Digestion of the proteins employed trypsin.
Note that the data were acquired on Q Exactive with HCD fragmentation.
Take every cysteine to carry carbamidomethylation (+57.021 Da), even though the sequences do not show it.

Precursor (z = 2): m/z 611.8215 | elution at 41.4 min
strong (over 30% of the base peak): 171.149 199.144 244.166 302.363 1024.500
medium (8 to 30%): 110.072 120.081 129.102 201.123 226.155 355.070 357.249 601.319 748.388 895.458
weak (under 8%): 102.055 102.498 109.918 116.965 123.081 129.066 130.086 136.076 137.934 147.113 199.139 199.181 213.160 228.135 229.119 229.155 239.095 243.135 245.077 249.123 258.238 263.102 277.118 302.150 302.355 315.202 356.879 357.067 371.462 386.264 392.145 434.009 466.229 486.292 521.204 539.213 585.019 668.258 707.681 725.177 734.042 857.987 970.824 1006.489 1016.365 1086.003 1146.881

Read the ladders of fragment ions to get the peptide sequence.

The 2+ precursor at m/z 611.8215 corresponds to a neutral mass of 1221.628 Da.

y series (read from the C-terminus; start 19.018, water plus a proton):
y1 147.113: +128.095 = K
y2 244.166: +97.053 = P
y3 357.249: +113.083 = L/I
y4 486.292: +129.043 = E
y5 601.319: +115.027 = D
y6 748.388: +147.069 = F
y7 895.458: +147.070 = F
y8 1024.500: +129.042 = E
Remainder from the last y ion to MH+: 198.14 = a gap consistent with V + V

That gives {198.14}EFFDELPK; these steps do not settle the rest. Each L may be isoleucine.

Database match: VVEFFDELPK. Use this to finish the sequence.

198.14 Da is VV, whose residues add up to 198.137.
Total: 1221.628 Da calculated, 1221.628 Da from the precursor.

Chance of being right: 99%
Labelled peaks:
  147.113 y1
  244.166 y2
  357.249 y3
  486.292 y4
  601.319 y5
  748.388 y6
  895.458 y7
  1024.500 y8
  199.144 b2
  129.102 y1-H2O
  130.086 y1-NH3
  226.155 y2-H2O
  1006.489 y8-H2O
  171.149 a2
  201.123 internal VE-CO
  229.119 internal VE
  243.135 internal EL
  245.077 internal DE
  249.123 internal EF-CO
  263.102 internal FD
  277.118 internal EF
  392.145 internal FDE
  539.213 internal EFFD
  102.055 imm(E)
  120.081 imm(F)